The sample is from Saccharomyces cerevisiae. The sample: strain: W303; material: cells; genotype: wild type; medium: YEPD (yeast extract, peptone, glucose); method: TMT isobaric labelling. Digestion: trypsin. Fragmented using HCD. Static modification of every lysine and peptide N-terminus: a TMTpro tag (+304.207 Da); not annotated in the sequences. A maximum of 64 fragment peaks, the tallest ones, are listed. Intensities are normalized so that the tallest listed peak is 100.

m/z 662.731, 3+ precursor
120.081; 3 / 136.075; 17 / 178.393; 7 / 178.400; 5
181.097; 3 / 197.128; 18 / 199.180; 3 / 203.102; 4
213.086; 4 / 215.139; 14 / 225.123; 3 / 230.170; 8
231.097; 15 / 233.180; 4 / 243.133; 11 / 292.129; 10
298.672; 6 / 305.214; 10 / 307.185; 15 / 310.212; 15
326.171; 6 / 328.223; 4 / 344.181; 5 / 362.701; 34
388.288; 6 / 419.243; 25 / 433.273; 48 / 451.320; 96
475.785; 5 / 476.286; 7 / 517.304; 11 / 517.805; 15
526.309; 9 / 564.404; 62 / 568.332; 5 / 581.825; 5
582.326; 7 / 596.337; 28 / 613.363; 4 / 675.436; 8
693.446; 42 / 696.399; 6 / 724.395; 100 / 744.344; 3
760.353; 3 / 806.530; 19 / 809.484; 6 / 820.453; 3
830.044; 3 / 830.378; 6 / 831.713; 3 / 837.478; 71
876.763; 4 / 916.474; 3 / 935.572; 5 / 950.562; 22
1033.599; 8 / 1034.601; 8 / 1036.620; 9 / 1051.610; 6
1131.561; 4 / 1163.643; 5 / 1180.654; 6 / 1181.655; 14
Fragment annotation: 451.320 [y1], 564.404 [y2], 693.446 [y3], 806.530 [y4], 935.572 [y5], 1036.620 [y6], 433.273 [b1], 596.337 [b2], 724.395 [b3], 837.478 [b4], 950.562 [b5], 1051.610 [b6], 1180.654 [b7], 675.436 [y3-H2O], 820.453 [b4-NH3], 1033.599 [b6-H2O], 696.399 [a3], 809.484 [a4], 197.128 [int(LT-H2O)], 203.102 [int(TE-CO)], 213.086 [int(TE-H2O)], 215.139 [int(LT)], 225.123 [int(EL-H2O)], 231.097 [int(TE)], 243.133 [int(EL)], 292.129 [int(YQ)], 310.212 [int(LLT-H2O)], 326.171 [int(LTE-H2O)], 328.223 [int(LLT)], 344.181 [int(LTE)], 136.075 [Imm-Y], 305.214 [tag ion], 1034.601 [b6-H2O+i]
Candidate: QYQLLTELELK
Posterior probability: 0.99
Mods: only the fixed ones
Calculated mass: 1985.1694 Da
Share of listed intensity explained: 75%
Backbone bonds with an ion: 10 of 10
From protein: Uncharacterized protein YGR130C (YGR130C, P53278)
Protein positions: 125-135
Measured neutral mass: 1985.171 Da
Order not shown by the fragments: none